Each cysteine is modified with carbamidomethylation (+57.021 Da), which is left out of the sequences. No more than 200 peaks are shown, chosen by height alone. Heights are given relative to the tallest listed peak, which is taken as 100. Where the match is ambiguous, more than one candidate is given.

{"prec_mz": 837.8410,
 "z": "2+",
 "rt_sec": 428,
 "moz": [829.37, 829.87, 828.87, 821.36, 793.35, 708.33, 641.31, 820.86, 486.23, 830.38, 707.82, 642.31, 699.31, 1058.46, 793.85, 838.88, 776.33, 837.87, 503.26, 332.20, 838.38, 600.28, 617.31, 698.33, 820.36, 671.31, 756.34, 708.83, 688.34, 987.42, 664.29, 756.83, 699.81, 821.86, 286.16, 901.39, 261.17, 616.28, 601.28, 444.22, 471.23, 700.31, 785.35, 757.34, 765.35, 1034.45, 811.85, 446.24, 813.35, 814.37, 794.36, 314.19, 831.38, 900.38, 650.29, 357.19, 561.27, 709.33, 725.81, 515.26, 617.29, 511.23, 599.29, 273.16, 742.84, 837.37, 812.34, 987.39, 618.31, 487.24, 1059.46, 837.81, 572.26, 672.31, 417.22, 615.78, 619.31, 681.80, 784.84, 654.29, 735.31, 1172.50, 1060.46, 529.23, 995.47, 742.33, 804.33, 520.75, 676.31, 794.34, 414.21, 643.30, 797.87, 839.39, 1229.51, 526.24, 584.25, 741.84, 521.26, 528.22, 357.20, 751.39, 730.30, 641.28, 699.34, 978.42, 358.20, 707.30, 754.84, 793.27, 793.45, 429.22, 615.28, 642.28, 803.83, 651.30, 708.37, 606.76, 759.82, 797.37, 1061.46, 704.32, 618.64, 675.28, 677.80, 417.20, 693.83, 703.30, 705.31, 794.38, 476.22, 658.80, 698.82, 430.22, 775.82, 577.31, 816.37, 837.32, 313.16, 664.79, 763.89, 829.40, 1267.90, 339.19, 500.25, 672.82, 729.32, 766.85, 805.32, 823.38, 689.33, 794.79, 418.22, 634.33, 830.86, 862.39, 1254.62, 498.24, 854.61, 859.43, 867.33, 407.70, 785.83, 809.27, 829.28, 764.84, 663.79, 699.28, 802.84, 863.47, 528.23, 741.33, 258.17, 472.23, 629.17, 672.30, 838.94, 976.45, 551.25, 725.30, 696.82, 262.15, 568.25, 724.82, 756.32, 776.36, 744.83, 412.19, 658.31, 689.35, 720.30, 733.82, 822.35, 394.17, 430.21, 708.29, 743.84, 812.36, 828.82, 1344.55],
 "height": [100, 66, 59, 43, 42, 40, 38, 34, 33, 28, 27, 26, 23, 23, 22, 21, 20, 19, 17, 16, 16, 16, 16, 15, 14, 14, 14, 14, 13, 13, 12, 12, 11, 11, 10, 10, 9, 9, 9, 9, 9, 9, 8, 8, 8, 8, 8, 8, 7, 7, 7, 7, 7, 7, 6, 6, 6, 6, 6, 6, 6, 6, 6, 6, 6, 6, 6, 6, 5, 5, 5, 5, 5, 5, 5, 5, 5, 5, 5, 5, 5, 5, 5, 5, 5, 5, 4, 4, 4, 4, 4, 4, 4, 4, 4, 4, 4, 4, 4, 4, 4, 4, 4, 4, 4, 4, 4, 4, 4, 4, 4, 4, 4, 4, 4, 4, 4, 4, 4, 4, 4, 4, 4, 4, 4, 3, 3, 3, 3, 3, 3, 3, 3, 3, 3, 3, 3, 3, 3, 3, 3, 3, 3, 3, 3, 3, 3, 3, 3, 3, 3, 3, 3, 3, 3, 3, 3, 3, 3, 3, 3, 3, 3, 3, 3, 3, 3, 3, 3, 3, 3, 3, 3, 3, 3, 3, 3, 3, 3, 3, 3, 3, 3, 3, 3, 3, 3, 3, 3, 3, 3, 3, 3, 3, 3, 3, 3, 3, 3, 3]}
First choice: HQM[Oxidation]DLGDSSANGNANGA (confidence 98%)
Monoisotopic mass: 1673.6700 Da; Share of listed intensity explained: 27%; Backbone bonds with an ion: 12 of 16; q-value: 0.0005; Protein match: GTP-binding protein YPT31/YPT8 (YPT31, P38555); Protein's organism: Saccharomyces cerevisiae; Measured neutral mass: 1673.667 Da; Order not fixed by the main ion series: H1-D4, N15-G16
Ion assignments:
* 261.17 = y3
* 332.20 = y4
* 446.24 = y5
* 486.23 = y6-NH3
* 487.24 = y6-NH3 iso1
* 500.25 = a4
* 503.26 = y6
* 511.23 = b4-NH3
* 528.22 = b4
* 600.28 = y7-NH3
* 617.31 = y7
* 618.31 = y7 iso1
* 641.31 = b5
* 642.28 = b5 iso1
* 671.31 = y8-NH3
* 672.30 = y8-NH3 iso1
* 688.34 = y8
* 689.33 = y8 iso1
* 698.33 = b6
* 707.82 = b14++
* 785.35 = a7
* 793.35 = b16++
* 813.35 = b7
* 828.87 = prec-H2O++
* 862.39 = y10
* 900.38 = b8
* 987.42 = b9
* 1034.45 = y12
* 1058.46 = b10
* 1059.46 = b10 iso1
* 1172.50 = b11
* 1229.51 = b12

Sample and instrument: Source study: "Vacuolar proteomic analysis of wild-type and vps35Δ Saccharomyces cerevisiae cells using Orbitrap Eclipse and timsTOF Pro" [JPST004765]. Sample from Saccharomyces cerevisiae. Proteins were subjected to digestion with trypsin. MS2 resolution: low (0.5 m/z tolerance).